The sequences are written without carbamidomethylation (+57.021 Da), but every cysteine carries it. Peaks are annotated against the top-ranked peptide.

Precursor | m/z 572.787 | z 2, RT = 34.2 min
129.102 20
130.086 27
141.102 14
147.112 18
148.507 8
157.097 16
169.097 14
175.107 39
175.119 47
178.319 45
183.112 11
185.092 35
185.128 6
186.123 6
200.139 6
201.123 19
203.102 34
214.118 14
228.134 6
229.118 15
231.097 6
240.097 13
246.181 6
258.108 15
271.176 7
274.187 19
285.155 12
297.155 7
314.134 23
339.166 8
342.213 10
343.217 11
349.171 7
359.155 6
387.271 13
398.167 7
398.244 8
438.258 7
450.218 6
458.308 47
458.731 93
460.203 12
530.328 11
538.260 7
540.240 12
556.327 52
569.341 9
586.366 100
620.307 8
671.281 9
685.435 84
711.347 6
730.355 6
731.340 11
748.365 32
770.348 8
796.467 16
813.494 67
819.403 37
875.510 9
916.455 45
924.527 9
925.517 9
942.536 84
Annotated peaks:
y1: 147.112
y2: 246.181
y5: 620.307
y6: 748.365
y7: 819.403
y8: 916.455
y8++: 458.731
b2: 229.118
y1-H2O: 129.102
y1-NH3: 130.086
y6-H2O: 730.355
y6-NH3: 731.340
y8-NH3++: 450.218
a2: 201.123
PAQ internal: 297.155
PAQQD internal: 540.240
PAQQDM internal: 671.281
Hits:
#1 LDPAQQDMVK, high, 99%
Modifications: none
Molecular formula: C48H81N13O17S
Monoisotopic mass: 1143.5594 Da
Share of listed intensity explained: 27%
Measured neutral mass: 1143.559 Da
Likely co-fragmented peptide: TTEQVQAIVR, charge 2, m/z 572.82; its peaks: y1 175.119, b2 203.102, y2 274.187, y3 387.271, y4 458.308, b4 460.203, y5 586.366, y6 685.435, y7 813.494, y8 942.536

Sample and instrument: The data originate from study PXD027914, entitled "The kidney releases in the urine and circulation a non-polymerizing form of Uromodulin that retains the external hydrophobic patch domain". The sample: organism: Homo sapiens; method: Orbitrap Fusion Lumos, trypsin digest, EThcD. Enzyme used for proteolysis: trypsin. The technique used to fragment the peptides was HCD.